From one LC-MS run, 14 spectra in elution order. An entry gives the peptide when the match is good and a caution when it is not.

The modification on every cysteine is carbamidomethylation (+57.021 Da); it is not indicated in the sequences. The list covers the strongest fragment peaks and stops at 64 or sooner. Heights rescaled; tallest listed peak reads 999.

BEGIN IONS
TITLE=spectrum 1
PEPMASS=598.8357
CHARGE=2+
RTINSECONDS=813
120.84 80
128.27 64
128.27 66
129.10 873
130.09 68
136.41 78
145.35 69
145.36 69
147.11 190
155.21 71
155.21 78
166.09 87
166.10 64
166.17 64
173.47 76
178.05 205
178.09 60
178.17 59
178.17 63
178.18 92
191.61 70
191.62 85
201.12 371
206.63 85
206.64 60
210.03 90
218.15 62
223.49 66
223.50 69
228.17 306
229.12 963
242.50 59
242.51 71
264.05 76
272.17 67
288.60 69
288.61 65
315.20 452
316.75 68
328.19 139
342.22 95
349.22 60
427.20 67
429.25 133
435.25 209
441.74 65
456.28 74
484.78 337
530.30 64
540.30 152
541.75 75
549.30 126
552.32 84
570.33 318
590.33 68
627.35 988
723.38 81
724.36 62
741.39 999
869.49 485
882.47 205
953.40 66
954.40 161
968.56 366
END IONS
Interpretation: VEVKNPTNPAK [very high, 99%]
Molecular formula: C52H89N15O17 | Monoisotopic mass: 1195.6561 Da | Precursor mass error: +0.6 ppm | From protein: Large ribosomal subunit protein uL6 (rplF, Q1Q161) | Precursor neutral mass: 1195.657 Da
Fragment matches: 741.39: y(7)+, 627.35: y(6)+, 229.12: b(2)+, 129.10: y(1)-H2O+, 869.49: y(8)+, 315.20: y(3)+, 201.12: a(2)+, 968.56: y(9)+, 484.78: y(9)++, 570.33: b(5)+, 228.17: internal VK, 435.25: y(8)++, 882.47: b(8)+, 147.11: y(1)+, 540.30: y(10)-H2O++, 328.19: b(3)+, 429.25: y(4)+, 549.30: y(10)++, 342.22: internal VKN, 552.32: b(5)-H2O+, 723.38: y(7)-H2O+, 456.28: b(4)+, 590.33: precursor-NH3++, 130.09: y(1)-NH3+, 427.20: internal NPTN, 441.74: b(8)++, 530.30: y(5)+, 218.15: y(2)+, 724.36: y(7)-NH3+

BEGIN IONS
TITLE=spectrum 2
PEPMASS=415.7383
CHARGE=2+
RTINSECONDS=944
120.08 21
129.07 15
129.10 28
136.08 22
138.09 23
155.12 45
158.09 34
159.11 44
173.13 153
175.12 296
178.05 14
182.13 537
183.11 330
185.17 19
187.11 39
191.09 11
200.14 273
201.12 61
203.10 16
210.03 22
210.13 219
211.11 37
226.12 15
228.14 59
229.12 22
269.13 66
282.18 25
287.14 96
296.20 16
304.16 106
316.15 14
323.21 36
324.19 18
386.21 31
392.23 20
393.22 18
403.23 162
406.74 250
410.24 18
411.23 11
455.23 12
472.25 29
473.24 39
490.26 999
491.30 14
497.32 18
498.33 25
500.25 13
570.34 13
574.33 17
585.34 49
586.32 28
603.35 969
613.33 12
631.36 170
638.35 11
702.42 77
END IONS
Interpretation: QVISVER [very high, 99%]
Molecular formula: C35H63N11O12 | Monoisotopic mass: 829.4658 Da | Precursor mass error: -4.5 ppm | From protein: Large ribosomal subunit protein bL32 (l32, Q1PYH1) | Precursor neutral mass: 829.462 Da
Fragment matches: 490.26: y(4)+, 603.35: y(5)+, 183.11: internal IS-H2O, 175.12: y(1)+, 200.14: a(2)+, 406.74: precursor-H2O++, 210.13: b(2)-H2O+, 403.23: y(3)+, 173.13: internal IS-CO, 304.16: y(2)+, 287.14: y(2)-NH3+, 702.42: y(6)+, 201.12: internal IS, 228.14: b(2)+, 585.34: y(5)-H2O+, 159.11: internal SV-CO, 473.24: y(4)-NH3+, 187.11: internal SV, 211.11: b(2)-NH3+, 323.21: b(3)-H2O+, 158.09: y(1)-NH3+, 386.21: y(3)-NH3+, 472.25: y(4)-H2O+, 586.32: y(5)-NH3+, 229.12: internal VE, 324.19: b(3)-NH3+, 410.24: b(4)-H2O+, 316.15: internal SVE, 638.35: b(6)-H2O+, 411.23: b(4)-NH3+

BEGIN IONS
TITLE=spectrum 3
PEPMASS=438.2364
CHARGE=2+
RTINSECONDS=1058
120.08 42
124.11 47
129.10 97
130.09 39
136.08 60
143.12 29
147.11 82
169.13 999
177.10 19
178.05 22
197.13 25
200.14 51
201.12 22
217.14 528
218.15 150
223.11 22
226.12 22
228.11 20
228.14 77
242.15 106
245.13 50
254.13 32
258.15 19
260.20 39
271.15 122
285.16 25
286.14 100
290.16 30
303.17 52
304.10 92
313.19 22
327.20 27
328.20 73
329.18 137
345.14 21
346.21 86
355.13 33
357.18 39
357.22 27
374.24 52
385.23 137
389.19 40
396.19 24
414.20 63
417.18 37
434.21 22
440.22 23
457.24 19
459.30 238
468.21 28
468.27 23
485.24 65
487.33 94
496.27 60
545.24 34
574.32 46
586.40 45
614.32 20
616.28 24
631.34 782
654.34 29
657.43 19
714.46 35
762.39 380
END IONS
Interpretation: LMGDLQAK [very high, 99%]
Molecular formula: C37H66N10O12S | Monoisotopic mass: 874.4582 Da | Precursor mass error: +0.0 ppm | Precursor neutral mass: 874.458 Da
Fragment matches: 631.34: y(6)+, 217.14: a(2)+, 762.39: y(7)+, 459.30: y(4)+, 218.15: y(2)+, 329.18: y(3)-NH3+, 242.15: internal LQ, 286.14: internal GDL, 129.10: y(1)-H2O+, 304.10: internal MGD, 346.21: y(3)+, 147.11: y(1)+, 328.20: y(3)-H2O+, 414.20: internal GDLQ, 200.14: y(2)-H2O+, 245.13: b(2)+, 574.32: y(5)+, 389.19: a(4)+, 130.09: y(1)-NH3+, 357.18: internal DLQ, 417.18: b(4)+, 201.12: y(2)-NH3+, 313.19: internal LQA, 614.32: y(6)-NH3+

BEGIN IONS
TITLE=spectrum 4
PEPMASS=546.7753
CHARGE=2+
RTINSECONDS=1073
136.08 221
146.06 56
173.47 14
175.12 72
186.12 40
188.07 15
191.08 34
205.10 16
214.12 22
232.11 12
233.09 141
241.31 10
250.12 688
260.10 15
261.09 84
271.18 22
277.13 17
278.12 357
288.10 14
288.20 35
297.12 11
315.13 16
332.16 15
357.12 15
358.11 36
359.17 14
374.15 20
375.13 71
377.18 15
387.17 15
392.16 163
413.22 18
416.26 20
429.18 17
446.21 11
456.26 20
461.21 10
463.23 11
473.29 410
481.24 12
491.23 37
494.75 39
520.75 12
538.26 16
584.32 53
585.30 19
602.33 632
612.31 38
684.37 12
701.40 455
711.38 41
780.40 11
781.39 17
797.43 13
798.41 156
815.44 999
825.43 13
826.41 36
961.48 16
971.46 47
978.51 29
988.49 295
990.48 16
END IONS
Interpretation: NYNVEGQLR [very high, 99%]
Molecular formula: C46H73N15O16 | Monoisotopic mass: 1091.5360 Da | Precursor mass error: +0.1 ppm | From protein: Small ribosomal subunit protein uS13 (rpsM, Q1Q172) | Precursor neutral mass: 1091.536 Da
Fragment matches: 815.44: y(7)+, 250.12: a(2)+, 602.33: y(5)+, 701.40: y(6)+, 473.29: y(4)+, 278.12: b(2)+, 136.08: imm. Y, 392.16: b(3)+, 798.41: y(7)-NH3+, 261.09: b(2)-NH3+, 175.12: y(1)+, 375.13: b(3)-NH3+, 584.32: y(5)-H2O+, 186.12: internal NV-CO, 491.23: b(4)+, 288.20: y(2)+, 978.51: y(8)+, 271.18: y(2)-NH3+, 214.12: internal NV, 416.26: y(3)+, 374.15: b(3)-H2O+, 456.26: y(4)-NH3+, 585.30: y(5)-NH3+, 961.48: y(8)-NH3+, 315.13: internal EGQ, 538.26: precursor-NH3++, 260.10: b(2)-H2O+, 377.18: internal YNV, 797.43: y(7)-H2O+, 684.37: y(6)-NH3+, 481.24: y(8)-NH3++, 463.23: a(4)+, 297.12: internal EGQ-H2O

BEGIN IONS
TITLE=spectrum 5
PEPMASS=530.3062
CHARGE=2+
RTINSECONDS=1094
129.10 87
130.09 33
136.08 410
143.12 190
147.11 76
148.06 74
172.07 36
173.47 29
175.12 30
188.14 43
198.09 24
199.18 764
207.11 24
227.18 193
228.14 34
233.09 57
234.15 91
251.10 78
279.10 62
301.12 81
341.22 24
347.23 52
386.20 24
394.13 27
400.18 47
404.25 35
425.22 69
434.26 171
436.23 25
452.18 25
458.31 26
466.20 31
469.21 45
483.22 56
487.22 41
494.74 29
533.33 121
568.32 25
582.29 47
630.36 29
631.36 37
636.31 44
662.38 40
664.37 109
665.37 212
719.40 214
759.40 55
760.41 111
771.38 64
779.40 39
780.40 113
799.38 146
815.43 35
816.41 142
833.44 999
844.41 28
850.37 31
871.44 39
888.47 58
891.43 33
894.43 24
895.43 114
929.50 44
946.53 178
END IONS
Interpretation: IINGEVSISK [very high, 99%]
Molecular formula: C46H82N12O16 | Monoisotopic mass: 1058.5972 Da | Precursor mass error: +0.6 ppm | From protein: BatD (KsCSTR_19080, Q1Q2F8) | Precursor neutral mass: 1058.598 Da
Fragment matches: 833.44: y(8)+, 199.18: a(2)+, 719.40: y(7)+, 227.18: b(2)+, 946.53: y(9)+, 434.26: y(4)+, 816.41: y(8)-NH3+, 533.33: y(5)+, 234.15: y(2)+, 129.10: y(1)-H2O+, 301.12: internal NGE, 147.11: y(1)+, 347.23: y(3)+, 400.18: internal NGEV, 929.50: y(9)-NH3+, 662.38: y(6)+, 172.07: internal NG, 815.43: y(8)-H2O+, 228.14: internal IN, 130.09: y(1)-NH3+, 341.22: b(3)+

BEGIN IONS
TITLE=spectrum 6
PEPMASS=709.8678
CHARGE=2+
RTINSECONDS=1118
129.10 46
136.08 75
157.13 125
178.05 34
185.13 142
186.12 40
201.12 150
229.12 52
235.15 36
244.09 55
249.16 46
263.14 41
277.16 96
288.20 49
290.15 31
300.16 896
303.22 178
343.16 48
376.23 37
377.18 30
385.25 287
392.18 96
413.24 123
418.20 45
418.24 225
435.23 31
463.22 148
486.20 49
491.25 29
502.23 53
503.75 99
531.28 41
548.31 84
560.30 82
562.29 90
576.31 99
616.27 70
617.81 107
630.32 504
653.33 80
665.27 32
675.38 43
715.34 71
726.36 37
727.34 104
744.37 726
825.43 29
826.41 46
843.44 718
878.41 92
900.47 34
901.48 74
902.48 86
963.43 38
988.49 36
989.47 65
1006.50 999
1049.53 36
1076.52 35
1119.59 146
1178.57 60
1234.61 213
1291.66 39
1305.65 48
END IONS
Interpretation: LADIYVNPDDRK [very high, 99%]
Molecular formula: C62H99N17O21 | Monoisotopic mass: 1417.7201 Da | Precursor mass error: +0.6 ppm | From protein: histidine kinase (KsCSTR_14580, Q1Q1C9) | Precursor neutral mass: 1417.721 Da
Fragment matches: 1006.50: y(8)+, 300.16: b(3)+, 744.37: y(6)+, 843.44: y(7)+, 630.32: y(5)+, 385.25: a(4)+, 418.24: y(3)+, 1234.61: y(10)+, 303.22: y(2)+, 201.12: internal DI-CO, 463.22: internal ADIY, 1119.59: y(9)+, 185.13: b(2)+, 157.13: a(2)+, 413.24: b(4)+, 617.81: y(10)++, 727.34: y(6)-NH3+, 503.75: y(8)++, 576.31: b(5)+, 392.18: internal DIY, 277.16: internal IY, 548.31: a(5)+, 560.30: y(9)++, 653.33: y(11)++, 136.08: imm. Y, 989.47: y(8)-NH3+, 229.12: internal DI, 1305.65: y(11)+, 249.16: internal IY-CO, 129.10: y(1)-H2O+, 826.41: y(7)-NH3+, 675.38: b(6)+, 263.14: internal YV, 376.23: internal IYV, 726.36: y(6)-H2O+, 988.49: y(8)-H2O+, 235.15: internal YV-CO, 377.18: internal YVN, 825.43: y(7)-H2O+, 491.25: internal DIYV

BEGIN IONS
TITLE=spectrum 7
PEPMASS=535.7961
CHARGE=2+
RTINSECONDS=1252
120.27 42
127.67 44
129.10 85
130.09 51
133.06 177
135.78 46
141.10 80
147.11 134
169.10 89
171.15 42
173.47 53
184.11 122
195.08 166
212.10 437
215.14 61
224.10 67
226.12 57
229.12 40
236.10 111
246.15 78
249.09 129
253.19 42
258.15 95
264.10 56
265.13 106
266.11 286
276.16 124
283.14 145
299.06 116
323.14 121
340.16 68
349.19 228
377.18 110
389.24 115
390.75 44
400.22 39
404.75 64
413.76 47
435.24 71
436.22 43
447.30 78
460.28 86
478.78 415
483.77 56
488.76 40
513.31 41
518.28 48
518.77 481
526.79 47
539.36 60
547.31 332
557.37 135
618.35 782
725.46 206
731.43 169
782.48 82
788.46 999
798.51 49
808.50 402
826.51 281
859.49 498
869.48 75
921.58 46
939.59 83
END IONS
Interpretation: NPAGLASALEK [very high, 99%]
Molecular formula: C46H79N13O16 | Monoisotopic mass: 1069.5768 Da | Precursor mass error: +0.8 ppm | From protein: Protease HtpX homolog (htpX, Q1Q120) | Precursor neutral mass: 1069.578 Da
Fragment matches: 788.46: y(8)+, 618.35: y(6)+, 859.49: y(9)+, 212.10: b(2)+, 478.78: y(10)++, 547.31: y(5)+, 266.11: b(3)-NH3+, 731.43: y(7)+, 195.08: b(2)-NH3+, 283.14: b(3)+, 147.11: y(1)+, 276.16: y(2)+, 184.11: a(2)+, 323.14: b(4)-NH3+, 389.24: y(3)+, 265.13: b(3)-H2O+, 258.15: y(2)-H2O+, 169.10: internal PA, 460.28: y(4)+, 129.10: y(1)-H2O+, 141.10: internal PA-CO, 435.24: b(5)-H2O+, 340.16: b(4)+, 226.12: internal PAG, 130.09: y(1)-NH3+, 526.79: precursor-H2O++, 436.22: b(5)-NH3+

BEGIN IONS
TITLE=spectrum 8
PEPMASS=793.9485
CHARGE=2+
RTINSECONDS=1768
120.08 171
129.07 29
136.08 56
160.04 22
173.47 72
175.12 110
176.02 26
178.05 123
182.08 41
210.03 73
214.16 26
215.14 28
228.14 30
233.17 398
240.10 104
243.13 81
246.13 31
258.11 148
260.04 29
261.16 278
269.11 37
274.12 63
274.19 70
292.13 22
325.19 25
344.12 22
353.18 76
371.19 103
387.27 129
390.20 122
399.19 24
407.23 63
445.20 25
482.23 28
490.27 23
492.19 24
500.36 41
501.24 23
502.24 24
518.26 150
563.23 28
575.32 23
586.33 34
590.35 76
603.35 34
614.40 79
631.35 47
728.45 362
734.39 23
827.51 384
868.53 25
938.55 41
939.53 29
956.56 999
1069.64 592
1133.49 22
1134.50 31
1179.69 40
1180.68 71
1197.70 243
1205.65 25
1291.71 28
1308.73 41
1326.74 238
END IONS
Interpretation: FLEQIEVNNIIVR [very high, 99%]
Molecular formula: C72H119N19O21 | Monoisotopic mass: 1585.8828 Da | Precursor mass error: -0.2 ppm | Precursor neutral mass: 1585.882 Da
Fragment matches: 956.56: y(8)+, 1069.64: y(9)+, 233.17: a(2)+, 827.51: y(7)+, 728.45: y(6)+, 261.16: b(2)+, 1197.70: y(10)+, 1326.74: y(11)+, 120.08: imm. F, 518.26: b(4)+, 258.11: internal EQ, 387.27: y(3)+, 390.20: b(3)+, 175.12: y(1)+, 240.10: internal EQ-H2O, 371.19: internal LEQ, 243.13: internal LE, 614.40: y(5)+, 590.35: y(10)-H2O++, 353.18: internal LEQ-H2O, 1180.68: y(10)-NH3+, 274.19: y(2)+, 631.35: b(5)+, 500.36: y(4)+, 938.55: y(8)-H2O+, 1308.73: y(11)-H2O+, 1179.69: y(10)-H2O+, 603.35: a(5)+, 228.14: internal NI, 939.53: y(8)-NH3+, 215.14: internal LE-CO, 501.24: b(4)-NH3+, 490.27: a(4)+

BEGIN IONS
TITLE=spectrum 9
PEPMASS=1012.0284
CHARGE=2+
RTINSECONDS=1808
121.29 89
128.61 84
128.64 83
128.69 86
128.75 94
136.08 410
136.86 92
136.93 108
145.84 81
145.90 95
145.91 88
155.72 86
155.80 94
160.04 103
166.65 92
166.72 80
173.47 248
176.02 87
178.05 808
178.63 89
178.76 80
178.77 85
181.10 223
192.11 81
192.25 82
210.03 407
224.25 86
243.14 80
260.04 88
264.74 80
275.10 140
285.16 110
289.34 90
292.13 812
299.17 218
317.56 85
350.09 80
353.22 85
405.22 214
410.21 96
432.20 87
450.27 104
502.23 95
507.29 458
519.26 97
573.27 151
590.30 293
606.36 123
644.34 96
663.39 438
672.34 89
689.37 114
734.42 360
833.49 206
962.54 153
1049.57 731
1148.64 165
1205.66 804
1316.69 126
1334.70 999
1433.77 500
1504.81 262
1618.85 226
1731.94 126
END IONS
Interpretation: YQLNAVEGVSEVAGVGGFVK [very high, 99%]
Molecular formula: C91H143N23O29 | Monoisotopic mass: 2022.0422 Da | Precursor mass error: +0.0 ppm | From protein: Cobalt-zinc-cadmium resistance protein CzcA (czcA, Q1Q4X2) | Precursor neutral mass: 2022.042 Da
Fragment matches: 1334.70: y(14)+, 292.13: b(2)+, 1205.66: y(13)+, 1049.57: y(11)+, 1433.77: y(15)+, 507.29: y(5)+, 663.39: y(7)+, 136.08: imm. Y, 734.42: y(8)+, 590.30: b(5)+, 1504.81: y(16)+, 1618.85: y(17)+, 299.17: internal LNA, 405.22: b(3)+, 833.49: y(9)+, 1148.64: y(12)+, 962.54: y(10)+, 573.27: b(5)-NH3+, 275.10: b(2)-NH3+, 1316.69: y(14)-H2O+, 1731.94: y(18)+, 606.36: y(6)+, 689.37: b(6)+, 285.16: internal NAV, 450.27: y(4)+, 519.26: b(4)+, 502.23: b(4)-NH3+, 672.34: b(6)-NH3+

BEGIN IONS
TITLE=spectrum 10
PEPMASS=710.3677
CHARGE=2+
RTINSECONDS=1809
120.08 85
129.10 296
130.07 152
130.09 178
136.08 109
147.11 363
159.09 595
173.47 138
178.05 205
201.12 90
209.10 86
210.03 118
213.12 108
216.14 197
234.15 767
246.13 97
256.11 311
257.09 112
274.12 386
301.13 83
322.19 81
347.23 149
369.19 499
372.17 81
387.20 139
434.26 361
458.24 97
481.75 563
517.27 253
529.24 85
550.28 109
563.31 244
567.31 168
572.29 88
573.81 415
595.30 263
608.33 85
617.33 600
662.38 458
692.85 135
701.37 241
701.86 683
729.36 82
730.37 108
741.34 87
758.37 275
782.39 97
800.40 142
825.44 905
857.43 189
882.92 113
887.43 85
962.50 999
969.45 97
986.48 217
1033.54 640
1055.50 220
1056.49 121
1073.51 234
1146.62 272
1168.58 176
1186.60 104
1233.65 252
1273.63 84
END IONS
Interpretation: WSLAHYVESLSK [very high, 99%]
Molecular formula: C66H98N16O19 | Monoisotopic mass: 1418.7194 Da | Precursor mass error: +1.0 ppm | Precursor neutral mass: 1418.721 Da
Fragment matches: 962.50: y(8)+, 825.44: y(7)+, 234.15: y(2)+, 701.86: precursor-NH3++, 1033.54: y(9)+, 617.33: y(11)++, 159.09: imm. W, 481.75: y(8)++, 369.19: b(3)-H2O+, 662.38: y(6)+, 573.81: y(10)++, 274.12: b(2)+, 147.11: y(1)+, 434.26: y(4)+, 256.11: b(2)-H2O+, 129.10: y(1)-H2O+, 758.37: b(6)+, 1146.62: y(10)+, 595.30: b(5)+, 517.27: y(9)++, 1233.65: y(11)+, 563.31: y(5)+, 701.37: precursor-H2O++, 1073.51: b(9)+, 1055.50: b(9)-H2O+, 986.48: b(8)+, 216.14: y(2)-H2O+, 857.43: b(7)+, 130.09: y(1)-NH3+, 1168.58: b(10)-H2O+, 567.31: a(5)+, 347.23: y(3)+, 387.20: b(3)+, 136.08: imm. Y, 730.37: a(6)+, 1186.60: b(10)+, 246.13: a(2)+, 458.24: b(4)+, 201.12: internal SL, 209.10: internal AH, 529.24: internal HYVE, 608.33: y(11)-H2O++, 1273.63: b(11)+, 301.13: internal HY, 322.19: internal LAH, 372.17: internal AHY

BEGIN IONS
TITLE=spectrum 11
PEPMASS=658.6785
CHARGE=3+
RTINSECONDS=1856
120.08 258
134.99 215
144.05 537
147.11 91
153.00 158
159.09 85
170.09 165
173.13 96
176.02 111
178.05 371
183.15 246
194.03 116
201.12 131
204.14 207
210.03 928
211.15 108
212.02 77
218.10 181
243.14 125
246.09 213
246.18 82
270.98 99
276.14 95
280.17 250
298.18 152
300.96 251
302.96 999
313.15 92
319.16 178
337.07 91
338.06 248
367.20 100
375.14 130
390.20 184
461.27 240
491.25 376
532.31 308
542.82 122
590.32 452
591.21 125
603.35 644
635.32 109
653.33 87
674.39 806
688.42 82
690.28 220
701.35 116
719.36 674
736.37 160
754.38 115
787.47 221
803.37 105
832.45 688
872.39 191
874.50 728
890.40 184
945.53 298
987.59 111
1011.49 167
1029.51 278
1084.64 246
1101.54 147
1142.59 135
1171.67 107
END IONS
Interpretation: NMETDVLSPISLAAASQVK [very high, 99%]
Molecular formula: C84H144N22O30S | Monoisotopic mass: 1973.0139 Da | Precursor mass error: -0.1 ppm | Precursor neutral mass: 1973.014 Da
Fragment matches: 674.39: y(7)+, 874.50: y(9)+, 603.35: y(6)+, 532.31: y(5)+, 280.17: internal LSP-H2O, 1084.64: y(11)+, 461.27: y(4)+, 787.47: y(8)+, 690.28: b(6)+, 246.09: b(2)+, 872.39: b(8)-H2O+, 890.40: b(8)+, 218.10: a(2)+, 298.18: internal LSP, 375.14: b(3)+, 591.21: b(5)+, 542.82: y(11)++, 987.59: y(10)+, 1171.67: y(12)+, 803.37: b(7)+, 147.11: y(1)+, 246.18: y(2)+

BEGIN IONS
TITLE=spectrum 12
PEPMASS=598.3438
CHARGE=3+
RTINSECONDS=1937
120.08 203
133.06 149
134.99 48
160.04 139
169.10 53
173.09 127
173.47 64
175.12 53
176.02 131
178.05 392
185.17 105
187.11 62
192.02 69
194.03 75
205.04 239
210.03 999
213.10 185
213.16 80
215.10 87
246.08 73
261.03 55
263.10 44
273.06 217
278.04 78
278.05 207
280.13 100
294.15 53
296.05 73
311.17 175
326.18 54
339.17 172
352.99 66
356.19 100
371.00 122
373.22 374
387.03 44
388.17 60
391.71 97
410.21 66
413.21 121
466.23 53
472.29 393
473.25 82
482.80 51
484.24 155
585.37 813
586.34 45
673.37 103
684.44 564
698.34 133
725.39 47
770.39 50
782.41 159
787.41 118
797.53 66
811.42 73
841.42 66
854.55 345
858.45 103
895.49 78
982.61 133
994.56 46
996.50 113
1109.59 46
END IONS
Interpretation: VDPSLDAIQGLVIVPTR [very high, 99%]
Molecular formula: C80H137N21O25 | Monoisotopic mass: 1792.0094 Da | Precursor mass error: +0.1 ppm | Precursor neutral mass: 1792.010 Da
Fragment matches: 585.37: y(5)+, 684.44: y(6)+, 472.29: y(4)+, 373.22: y(3)+, 854.55: y(8)+, 484.24: internal PSLDA, 698.34: b(7)+, 982.61: y(9)+, 413.21: internal DPSL, 996.50: b(10)+, 356.19: y(3)-NH3+, 215.10: b(2)+, 811.42: b(8)+, 797.53: y(7)+, 187.11: a(2)+, 175.12: y(1)+, 294.15: b(3)-H2O+, 482.80: y(9)-H2O++, 1109.59: b(11)+

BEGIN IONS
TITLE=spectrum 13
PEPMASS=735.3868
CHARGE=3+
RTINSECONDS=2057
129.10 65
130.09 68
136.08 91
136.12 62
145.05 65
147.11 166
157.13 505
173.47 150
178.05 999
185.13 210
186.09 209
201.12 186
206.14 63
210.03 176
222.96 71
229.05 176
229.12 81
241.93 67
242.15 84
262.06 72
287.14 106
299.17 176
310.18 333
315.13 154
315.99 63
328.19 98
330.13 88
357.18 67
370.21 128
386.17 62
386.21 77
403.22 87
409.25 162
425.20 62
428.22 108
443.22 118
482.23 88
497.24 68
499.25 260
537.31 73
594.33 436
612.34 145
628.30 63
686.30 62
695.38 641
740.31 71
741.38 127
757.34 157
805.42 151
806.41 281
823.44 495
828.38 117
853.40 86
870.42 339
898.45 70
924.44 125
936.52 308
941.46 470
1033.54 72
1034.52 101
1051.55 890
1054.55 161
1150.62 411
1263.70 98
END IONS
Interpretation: AINAEIEEALVDIQTGQVYK [very high, 99%]
Molecular formula: C97H158N24O34 | Monoisotopic mass: 2203.1372 Da | Precursor mass error: +0.6 ppm | From protein: DNA-directed RNA polymerase subunit beta (rpoB, Q1Q128) | Precursor neutral mass: 2203.139 Da
Fragment matches: 1051.55: y(9)+, 695.38: y(6)+, 157.13: a(2)+, 823.44: y(7)+, 941.46: b(9)+, 594.33: y(5)+, 1150.62: y(10)+, 870.42: b(8)+, 310.18: y(2)+, 936.52: y(8)+, 806.41: y(7)-NH3+, 499.25: b(5)+, 185.13: b(2)+, 186.09: internal NA, 201.12: internal DI-CO, 299.17: b(3)+, 147.11: y(1)+, 409.25: y(3)+, 1054.55: b(10)+, 315.13: internal NAE, 805.42: y(7)-H2O+, 612.34: b(6)+, 370.21: b(4)+, 741.38: b(7)+, 924.44: b(9)-NH3+, 443.22: internal AEIE, 428.22: internal INAE, 287.14: internal QTG, 1034.52: y(9)-NH3+, 328.19: internal LVD, 1263.70: y(11)+, 136.08: imm. Y, 330.13: internal EEA, 482.23: b(5)-NH3+, 403.22: y(7)-H2O++, 853.40: b(8)-NH3+, 242.15: internal IQ, 229.12: internal DI, 386.21: internal TGQV, 537.31: y(4)+, 1033.54: y(9)-H2O+, 130.09: y(1)-NH3+, 357.18: internal DIQ, 129.10: y(1)-H2O+

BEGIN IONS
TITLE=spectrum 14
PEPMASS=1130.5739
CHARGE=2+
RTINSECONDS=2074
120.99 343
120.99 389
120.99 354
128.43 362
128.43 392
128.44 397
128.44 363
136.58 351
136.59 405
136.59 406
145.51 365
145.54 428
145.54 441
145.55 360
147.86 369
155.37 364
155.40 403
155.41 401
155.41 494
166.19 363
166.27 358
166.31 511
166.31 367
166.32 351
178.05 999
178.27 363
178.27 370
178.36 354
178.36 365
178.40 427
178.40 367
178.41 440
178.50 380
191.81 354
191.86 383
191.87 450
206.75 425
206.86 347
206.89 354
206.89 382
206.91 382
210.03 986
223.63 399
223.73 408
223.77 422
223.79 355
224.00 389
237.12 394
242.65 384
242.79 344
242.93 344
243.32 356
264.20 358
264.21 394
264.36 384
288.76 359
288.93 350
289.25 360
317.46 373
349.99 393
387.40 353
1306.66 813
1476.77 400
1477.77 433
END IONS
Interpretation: TYLGTFTGISNELAQSLTTSR [low, 60%]
Precursor neutral mass: 2259.133 Da
Fragment matches: 1306.66: y(12)+, 1477.77: y(14)+ isotope, 1476.77: y(14)+, 237.12: a(2)+

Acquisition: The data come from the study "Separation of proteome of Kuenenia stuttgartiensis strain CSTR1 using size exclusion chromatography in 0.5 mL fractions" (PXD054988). Source species: Candidatus Kuenenia stuttgartensis. French press lysis, SEC (Superdex 200, 100 mM ammonium bicarbonate), GAPDH internal standard, DTT/IAA, trypsin digestion, C18 desalting, nano-LC-MS/MS on Orbitrap Fusion, 60 min gradient. Recorded for this sample: run type: fraction series; strain: CSTR1; material: cell extract; extract: size exclusion fraction F3 (0.5 mL); fraction: F3. Proteolysis: trypsin. Data were collected with HCD fragmentation on Orbitrap Fusion.